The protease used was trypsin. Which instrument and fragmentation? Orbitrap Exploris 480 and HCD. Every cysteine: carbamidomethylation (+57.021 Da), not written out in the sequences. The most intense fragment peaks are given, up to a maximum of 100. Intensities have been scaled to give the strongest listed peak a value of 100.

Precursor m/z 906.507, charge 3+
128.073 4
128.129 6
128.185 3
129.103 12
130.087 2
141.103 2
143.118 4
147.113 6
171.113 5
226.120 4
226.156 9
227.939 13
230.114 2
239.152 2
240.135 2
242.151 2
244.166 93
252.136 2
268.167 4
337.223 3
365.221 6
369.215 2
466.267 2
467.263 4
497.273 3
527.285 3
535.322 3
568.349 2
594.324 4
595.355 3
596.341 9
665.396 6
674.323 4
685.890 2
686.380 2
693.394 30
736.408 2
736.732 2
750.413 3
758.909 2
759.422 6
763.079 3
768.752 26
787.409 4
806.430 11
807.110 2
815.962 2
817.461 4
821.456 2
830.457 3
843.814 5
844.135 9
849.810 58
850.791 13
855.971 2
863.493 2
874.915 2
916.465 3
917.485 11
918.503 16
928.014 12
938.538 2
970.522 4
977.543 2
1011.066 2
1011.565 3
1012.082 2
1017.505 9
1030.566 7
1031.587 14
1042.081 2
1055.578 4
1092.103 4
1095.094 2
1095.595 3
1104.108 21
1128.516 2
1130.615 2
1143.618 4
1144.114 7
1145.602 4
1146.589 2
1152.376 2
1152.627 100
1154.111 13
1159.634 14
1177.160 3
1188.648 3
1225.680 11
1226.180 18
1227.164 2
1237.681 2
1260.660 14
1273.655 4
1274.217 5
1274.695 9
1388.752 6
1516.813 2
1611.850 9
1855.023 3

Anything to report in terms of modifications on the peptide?
Negative.

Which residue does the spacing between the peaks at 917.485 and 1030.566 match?
Gap of 113.081 observed, consistent with residue mass 113.084 for leucine or isoleucine (L/I).

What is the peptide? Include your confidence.
VAPPGLTQVPQIQKTEISFRPADPK
Chance of being right: 99%
Next best: none

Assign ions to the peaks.
y2+: 244.17
y23+++: 849.81
y22++ isotope: 1226.18
y11+: 1260.66
y16++: 928.01
y1-H2O+: 129.10
y22++: 1225.68
y8+: 917.49
y2-H2O+: 226.16
internal PGLTQV: 596.34
y9+: 1030.57
y1+: 147.11
b4+: 365.22
y12+: 1388.75
b2+: 171.11
y23++: 1274.22
internal PPGLTQ: 594.32
y19++: 1092.10
b3+: 268.17
internal PQIQ: 467.26
a2+: 143.12
y21++: 1177.16
internal PGLTQ: 497.27
internal PQIQK: 595.36
y5+: 527.29
y16+: 1855.02
y7+: 830.46
b6+: 535.32
a4+: 337.22
internal PPGLT: 466.27
y17++: 977.54
internal PPG: 252.14
y12-NH3++: 686.38
y13+: 1516.81
y1-NH3+: 130.09
y13++: 758.91
b9+: 863.49
internal PGLT: 369.22
b23++: 1237.68